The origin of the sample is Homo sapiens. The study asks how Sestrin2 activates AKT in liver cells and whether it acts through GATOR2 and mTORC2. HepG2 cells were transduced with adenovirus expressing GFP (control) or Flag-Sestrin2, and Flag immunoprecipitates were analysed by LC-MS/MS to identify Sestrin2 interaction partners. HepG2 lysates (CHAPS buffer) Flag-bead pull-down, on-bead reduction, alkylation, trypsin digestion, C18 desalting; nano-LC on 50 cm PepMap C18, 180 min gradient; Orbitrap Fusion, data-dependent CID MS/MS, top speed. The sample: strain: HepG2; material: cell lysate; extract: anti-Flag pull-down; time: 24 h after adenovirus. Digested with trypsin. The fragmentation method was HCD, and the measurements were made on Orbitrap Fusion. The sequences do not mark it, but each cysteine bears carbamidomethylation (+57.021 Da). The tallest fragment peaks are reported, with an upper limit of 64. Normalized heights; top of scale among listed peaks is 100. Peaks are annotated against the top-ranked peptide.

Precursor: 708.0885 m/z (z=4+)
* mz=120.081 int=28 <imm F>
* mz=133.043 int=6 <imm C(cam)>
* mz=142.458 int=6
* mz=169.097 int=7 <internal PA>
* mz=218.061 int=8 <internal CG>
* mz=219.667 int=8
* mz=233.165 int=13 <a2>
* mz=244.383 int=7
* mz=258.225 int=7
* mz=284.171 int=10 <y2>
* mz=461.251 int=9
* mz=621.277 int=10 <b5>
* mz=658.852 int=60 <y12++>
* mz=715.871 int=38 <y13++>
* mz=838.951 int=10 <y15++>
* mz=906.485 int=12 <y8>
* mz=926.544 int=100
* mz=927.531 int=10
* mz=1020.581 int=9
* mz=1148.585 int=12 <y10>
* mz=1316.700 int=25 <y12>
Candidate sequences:
  LFECAVCGESFVNPAELADHVTVHK	90%
Modifications: only the fixed ones; Precursor mass error: -0.5 ppm; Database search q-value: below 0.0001; Taxon: Homo sapiens; Measured neutral mass: 2828.325 Da; Residues whose order the peaks leave open: L1-A5, V6-S10, F11-V12, P14-A15, E16-L17, A18-V23, H24-K25